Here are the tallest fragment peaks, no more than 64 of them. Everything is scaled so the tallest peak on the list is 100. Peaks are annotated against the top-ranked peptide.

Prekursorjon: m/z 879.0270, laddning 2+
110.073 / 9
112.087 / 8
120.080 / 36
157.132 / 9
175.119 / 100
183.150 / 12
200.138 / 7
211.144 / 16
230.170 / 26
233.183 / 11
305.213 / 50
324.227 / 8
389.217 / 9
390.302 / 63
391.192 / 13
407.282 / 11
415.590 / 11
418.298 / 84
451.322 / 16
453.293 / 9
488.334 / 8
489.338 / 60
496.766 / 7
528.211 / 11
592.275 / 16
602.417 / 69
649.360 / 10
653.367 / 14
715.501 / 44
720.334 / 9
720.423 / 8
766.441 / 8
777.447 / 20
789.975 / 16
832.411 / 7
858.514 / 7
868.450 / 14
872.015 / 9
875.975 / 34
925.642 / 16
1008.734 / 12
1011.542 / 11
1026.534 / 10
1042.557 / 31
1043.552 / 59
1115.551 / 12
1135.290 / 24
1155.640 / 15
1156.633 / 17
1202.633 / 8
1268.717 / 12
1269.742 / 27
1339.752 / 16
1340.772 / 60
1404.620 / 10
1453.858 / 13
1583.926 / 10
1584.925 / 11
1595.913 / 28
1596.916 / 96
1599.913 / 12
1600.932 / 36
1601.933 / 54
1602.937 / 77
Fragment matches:
175.119,y(1)
391.192,y(3)
832.411,y(7)
1042.557,y(9)
1155.640,y(10)
1268.717,y(11)
1339.752,y(12)
418.298,b(1)
489.338,b(2)
602.417,b(3)
715.501,b(4)
925.642,b(6)
390.302,a(1)
324.227,int LLP
112.087,immonium R-NH3
305.213,intact tag
1156.633,y(10) isotope
Best match: (+304.21)-IALLPLLQAETDR
Assignment confidence: 99%
Runners-up: none
Formula: C73[13C]7H138N18[15N]2O23 | Precursor mass error: -1.4 ppm | Matched intensity: 40% | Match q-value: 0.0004 | Order taken from the database: P5-L6, L7-E10, T11-D12

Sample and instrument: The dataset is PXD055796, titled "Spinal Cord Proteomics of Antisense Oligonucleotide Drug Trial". The sample material stems from Homo sapiens. Digestion was done with trypsin. Which instrument and fragmentation? Orbitrap Astral and HCD.